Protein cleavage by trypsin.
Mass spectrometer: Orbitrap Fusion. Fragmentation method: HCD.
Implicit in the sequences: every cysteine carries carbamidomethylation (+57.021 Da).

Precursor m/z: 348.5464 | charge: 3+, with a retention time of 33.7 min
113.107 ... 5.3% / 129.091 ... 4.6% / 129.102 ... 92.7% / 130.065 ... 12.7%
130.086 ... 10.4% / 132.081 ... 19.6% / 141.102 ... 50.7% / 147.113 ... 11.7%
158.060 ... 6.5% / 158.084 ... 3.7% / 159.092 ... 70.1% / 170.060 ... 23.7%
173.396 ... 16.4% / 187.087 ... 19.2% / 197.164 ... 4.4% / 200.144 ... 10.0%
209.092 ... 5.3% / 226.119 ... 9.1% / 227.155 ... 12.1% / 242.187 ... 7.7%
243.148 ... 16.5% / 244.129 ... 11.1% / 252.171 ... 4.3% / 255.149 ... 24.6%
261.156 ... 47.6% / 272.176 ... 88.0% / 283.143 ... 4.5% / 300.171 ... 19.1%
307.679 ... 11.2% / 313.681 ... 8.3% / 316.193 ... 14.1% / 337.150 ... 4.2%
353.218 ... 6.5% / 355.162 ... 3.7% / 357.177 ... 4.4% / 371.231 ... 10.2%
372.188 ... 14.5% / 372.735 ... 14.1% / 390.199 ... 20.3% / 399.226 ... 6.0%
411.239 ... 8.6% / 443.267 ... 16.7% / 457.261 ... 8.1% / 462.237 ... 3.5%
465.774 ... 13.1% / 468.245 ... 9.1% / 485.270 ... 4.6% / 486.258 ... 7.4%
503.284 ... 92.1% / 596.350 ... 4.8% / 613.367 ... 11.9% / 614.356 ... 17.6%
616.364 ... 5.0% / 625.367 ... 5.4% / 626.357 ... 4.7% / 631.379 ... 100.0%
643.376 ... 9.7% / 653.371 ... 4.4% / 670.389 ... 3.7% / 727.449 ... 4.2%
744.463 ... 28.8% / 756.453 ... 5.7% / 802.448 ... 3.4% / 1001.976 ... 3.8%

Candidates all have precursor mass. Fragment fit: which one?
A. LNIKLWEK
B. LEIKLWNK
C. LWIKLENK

Choice C (LWIKLENK).

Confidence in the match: very strong, 99%
Assignments: 147.113 -> y(1); 261.156 -> y(2); 390.199 -> y(3); 503.284 -> y(4); 631.379 -> y(5); 316.193 -> y(5)^2; 744.463 -> y(6); 372.735 -> y(6)^2; 465.774 -> y(7)^2; 300.171 -> b(2); 129.102 -> y(1)-H2O; 130.086 -> y(1)-NH3; 244.129 -> y(2)-NH3; 372.188 -> y(3)-H2O; 485.270 -> y(4)-H2O; 486.258 -> y(4)-NH3; 613.367 -> y(5)-H2O; 614.356 -> y(5)-NH3; 307.679 -> y(5)-NH3^2; 457.261 -> y(7)-NH3^2; 272.176 -> a(2); 242.187 -> internal-IK; 353.218 -> internal-KLE-H2O; 357.177 -> internal-LEN; 371.231 -> internal-KLE; 159.092 -> imm. W